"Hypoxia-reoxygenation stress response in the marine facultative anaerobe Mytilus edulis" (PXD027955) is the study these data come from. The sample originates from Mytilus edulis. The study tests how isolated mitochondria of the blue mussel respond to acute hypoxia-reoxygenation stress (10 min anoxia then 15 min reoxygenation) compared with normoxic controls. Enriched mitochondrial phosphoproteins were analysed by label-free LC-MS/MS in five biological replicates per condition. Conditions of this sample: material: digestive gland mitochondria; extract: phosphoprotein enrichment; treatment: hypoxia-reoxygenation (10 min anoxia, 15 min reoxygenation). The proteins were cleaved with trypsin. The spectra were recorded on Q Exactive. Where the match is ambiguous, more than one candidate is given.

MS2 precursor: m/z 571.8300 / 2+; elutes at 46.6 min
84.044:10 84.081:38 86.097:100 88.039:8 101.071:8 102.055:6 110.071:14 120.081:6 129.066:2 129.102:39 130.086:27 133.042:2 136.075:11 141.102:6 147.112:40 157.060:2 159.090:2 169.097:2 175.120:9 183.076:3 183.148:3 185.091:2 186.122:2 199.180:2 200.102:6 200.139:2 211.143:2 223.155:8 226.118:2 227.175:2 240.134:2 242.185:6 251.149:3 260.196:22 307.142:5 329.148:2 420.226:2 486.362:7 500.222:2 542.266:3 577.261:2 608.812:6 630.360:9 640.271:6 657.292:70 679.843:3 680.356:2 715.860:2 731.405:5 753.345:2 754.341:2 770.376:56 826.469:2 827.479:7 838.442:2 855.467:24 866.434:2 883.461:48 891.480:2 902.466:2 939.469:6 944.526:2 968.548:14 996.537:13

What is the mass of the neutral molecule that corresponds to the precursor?
That works out to 1141.645 Da: (m/z − 1.00728) × 2.

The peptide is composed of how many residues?
Its length is 10 residues.

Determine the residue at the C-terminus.
Lysine, symbol K.

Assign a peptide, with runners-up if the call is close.
RAENADLLLK
Conf.: 99%

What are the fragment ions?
{"imm. L/I": 86.097, "b6": 657.292, "b7": 770.376, "b8": 883.461, "y1": 147.112, "y1-H2O": 129.102, "imm. K-NH3": 84.081, "y1-NH3": 130.086, "a8": 855.467, "y2": 260.196, "a9": 968.548, "b9": 996.537, "imm. E-H2O": 84.044, "imm. D": 88.039, "y4": 486.362, "imm. E": 102.055, "y2-H2O": 242.185, "b6-NH3": 640.271, "b5": 542.266, "int(LL)": 227.175, "b6²⁺": 329.148, "int(LL-CO)": 199.180, "b7-NH3": 753.345, "b8-NH3": 866.434}

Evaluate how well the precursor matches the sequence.
Against the calculated m/z of 571.8300, the error is -0.1 ppm.

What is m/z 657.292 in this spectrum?
At m/z 657.292: b6, corresponding to the first 6 residues (RAENAD), charge 1+.